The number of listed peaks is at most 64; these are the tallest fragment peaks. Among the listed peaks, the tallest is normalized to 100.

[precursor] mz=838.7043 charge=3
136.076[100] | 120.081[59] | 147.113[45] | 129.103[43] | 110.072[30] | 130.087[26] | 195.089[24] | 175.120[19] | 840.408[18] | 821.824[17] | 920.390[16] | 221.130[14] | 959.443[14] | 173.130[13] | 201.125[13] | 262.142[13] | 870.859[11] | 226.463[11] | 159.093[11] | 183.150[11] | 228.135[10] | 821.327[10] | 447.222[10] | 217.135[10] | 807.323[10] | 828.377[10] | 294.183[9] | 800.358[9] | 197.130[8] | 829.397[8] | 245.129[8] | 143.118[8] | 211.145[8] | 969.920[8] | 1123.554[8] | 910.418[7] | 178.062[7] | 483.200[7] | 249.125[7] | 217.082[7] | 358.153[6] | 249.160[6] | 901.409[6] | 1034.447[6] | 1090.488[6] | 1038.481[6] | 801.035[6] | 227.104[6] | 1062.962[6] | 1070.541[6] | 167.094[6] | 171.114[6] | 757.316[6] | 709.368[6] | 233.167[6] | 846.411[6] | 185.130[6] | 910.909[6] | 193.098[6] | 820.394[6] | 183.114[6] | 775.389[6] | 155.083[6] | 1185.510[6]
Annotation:
* 147.113 = y1 +K
* 262.142 = y2 +D
* 447.222 = y4 +GQ
* 828.377 = y14(2+)
* 959.443 = y16(2+) +VY
* 129.103 = y1-H2O
* 130.087 = y1-NH3
* 901.409 = y15-NH3(2+)
* 120.081 = immonium F
* 136.076 = immonium Y
* 159.093 = immonium W
Best hit: DGYNFVYPFGWQEVVVEGQDK + a potassium ion in place of a proton (+37.956 Da) (site open), probability 40%
Observed mass: 2513.091 Da

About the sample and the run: Cleavage enzyme: trypsin. Ion dissociation was performed by HCD.